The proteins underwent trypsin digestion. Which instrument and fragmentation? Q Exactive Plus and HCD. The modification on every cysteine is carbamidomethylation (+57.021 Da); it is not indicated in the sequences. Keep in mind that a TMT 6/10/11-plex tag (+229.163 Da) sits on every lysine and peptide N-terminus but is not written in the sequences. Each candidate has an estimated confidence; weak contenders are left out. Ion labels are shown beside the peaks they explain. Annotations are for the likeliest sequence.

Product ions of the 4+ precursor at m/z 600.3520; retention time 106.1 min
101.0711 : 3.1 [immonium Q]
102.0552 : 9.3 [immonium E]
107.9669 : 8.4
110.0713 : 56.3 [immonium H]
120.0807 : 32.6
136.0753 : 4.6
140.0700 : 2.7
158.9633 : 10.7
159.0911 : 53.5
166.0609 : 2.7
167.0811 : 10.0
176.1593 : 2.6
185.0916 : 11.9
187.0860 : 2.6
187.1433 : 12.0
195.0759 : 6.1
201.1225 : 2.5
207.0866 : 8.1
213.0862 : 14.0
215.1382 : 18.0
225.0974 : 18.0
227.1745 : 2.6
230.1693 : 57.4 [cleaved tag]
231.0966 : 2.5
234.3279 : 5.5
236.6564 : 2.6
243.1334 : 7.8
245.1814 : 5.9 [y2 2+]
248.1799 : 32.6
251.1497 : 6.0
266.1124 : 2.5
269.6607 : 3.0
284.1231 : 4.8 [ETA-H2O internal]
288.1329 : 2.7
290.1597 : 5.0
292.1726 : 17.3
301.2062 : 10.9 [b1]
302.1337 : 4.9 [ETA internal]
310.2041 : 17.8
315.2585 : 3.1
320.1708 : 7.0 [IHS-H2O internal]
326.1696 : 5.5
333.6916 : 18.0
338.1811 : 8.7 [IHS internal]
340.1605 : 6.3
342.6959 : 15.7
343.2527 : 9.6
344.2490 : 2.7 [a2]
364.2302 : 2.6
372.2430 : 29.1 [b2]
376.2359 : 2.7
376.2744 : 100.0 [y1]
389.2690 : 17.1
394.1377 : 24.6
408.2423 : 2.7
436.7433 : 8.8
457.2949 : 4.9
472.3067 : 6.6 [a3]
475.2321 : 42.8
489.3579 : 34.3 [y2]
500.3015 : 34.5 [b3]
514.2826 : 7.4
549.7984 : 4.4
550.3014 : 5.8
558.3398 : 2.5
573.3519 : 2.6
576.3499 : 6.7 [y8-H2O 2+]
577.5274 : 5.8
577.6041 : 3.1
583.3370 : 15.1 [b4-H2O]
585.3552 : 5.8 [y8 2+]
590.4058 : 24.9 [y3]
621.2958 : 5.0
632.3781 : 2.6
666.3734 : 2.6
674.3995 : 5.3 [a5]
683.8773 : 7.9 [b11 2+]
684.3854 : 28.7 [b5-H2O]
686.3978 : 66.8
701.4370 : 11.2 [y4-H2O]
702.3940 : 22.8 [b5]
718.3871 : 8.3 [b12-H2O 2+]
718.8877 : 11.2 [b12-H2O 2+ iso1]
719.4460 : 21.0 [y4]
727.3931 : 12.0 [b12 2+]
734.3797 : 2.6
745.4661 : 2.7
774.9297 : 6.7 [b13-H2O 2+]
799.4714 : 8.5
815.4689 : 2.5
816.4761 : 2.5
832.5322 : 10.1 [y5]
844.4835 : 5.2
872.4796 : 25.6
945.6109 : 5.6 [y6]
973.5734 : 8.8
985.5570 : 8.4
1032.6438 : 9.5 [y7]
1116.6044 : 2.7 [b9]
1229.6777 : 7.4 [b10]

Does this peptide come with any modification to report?
None to report.

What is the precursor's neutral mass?
Subtract 1.00728 from the m/z and multiply the result by 4: 2397.379 Da.

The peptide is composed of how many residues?
The peptide has 18 residues.

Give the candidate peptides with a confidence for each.
AAQTTIETAIHSLIETLK (confidence 0.99)